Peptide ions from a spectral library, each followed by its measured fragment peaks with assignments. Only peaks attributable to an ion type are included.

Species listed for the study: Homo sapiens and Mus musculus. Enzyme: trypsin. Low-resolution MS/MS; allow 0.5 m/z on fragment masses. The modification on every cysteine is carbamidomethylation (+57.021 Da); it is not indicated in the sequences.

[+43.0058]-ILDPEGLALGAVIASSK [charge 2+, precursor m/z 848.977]
(321.2) 219 (y3)
(392.4) 166 (y4)
(487.3) 162 (y5-H2O)
(505.3) 256 (y5)
(604.5) 198 (y6)
(657.2) 1000 (y14²⁺)
(675.6) 253 (y7)
(714.6) 453 (y15²⁺ or y8-H2O)
(732.5) 838 (y8)
(733.5) 385 (y8 isotope)
(771.2) 784 (y16²⁺)
(916.6) 504 (y10)
(917.6) 174 (y10 isotope)
(965.4) 422 (b9)
(1022.7) 151 (b10)
(1192.6) 251 (b12)
(1305.8) 249 (b13)
(1312.9) 409 (y14)
(1313.9) 345 (y14 isotope)
(1376.9) 463 (b14)
(1377.9) 234 (b14 isotope)
(1427.9) 144 (y15)
Confidence: probable